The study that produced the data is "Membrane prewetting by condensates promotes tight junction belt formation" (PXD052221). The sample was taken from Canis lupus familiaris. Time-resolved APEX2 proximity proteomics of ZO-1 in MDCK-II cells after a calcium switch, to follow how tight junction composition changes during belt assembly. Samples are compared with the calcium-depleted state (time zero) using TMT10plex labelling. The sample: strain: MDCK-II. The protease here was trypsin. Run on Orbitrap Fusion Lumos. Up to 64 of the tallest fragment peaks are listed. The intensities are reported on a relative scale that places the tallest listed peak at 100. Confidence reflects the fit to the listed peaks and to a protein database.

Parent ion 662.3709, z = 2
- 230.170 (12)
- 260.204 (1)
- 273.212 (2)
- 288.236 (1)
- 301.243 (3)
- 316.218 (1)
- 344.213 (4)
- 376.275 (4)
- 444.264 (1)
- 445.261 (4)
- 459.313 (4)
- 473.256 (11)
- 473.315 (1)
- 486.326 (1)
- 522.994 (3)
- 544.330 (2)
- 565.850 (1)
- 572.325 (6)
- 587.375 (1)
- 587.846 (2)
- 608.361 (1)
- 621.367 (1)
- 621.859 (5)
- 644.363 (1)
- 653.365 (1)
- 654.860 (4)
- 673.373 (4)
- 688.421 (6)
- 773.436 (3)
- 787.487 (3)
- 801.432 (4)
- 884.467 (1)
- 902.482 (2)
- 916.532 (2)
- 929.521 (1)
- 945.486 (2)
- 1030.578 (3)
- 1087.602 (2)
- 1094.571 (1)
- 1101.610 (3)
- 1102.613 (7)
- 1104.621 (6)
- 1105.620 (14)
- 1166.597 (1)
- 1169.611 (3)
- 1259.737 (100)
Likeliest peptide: (tmt)-NEVTQM(ox)K(tmt) 0.99
Mods: a TMT 6/10/11-plex tag on the N-terminus, oxidation on M6 and a TMT 6/10/11-plex tag on K7; Molecular formula: C50[13C]8H100N12[15N]2O18S; Precursor error: +0.2 ppm; Measured neutral mass: 1322.727 Da
Fragment annotation: [(230.170, "intact tag"), (316.218, "a1"), (344.213, "b1"), (376.275, "y1"), (445.261, "a2"), (459.313, "y2-CH4SO"), (473.256, "b2"), (544.330, "a3"), (572.325, "b3"), (587.375, "y3-CH4SO"), (653.365, "precursor-H2O++"), (673.373, "b4"), (688.421, "y4-CH4SO"), (773.436, "a5"), (787.487, "y5-CH4SO"), (801.432, "b5"), (884.467, "b6-CH4SO"), (916.532, "y6-CH4SO")]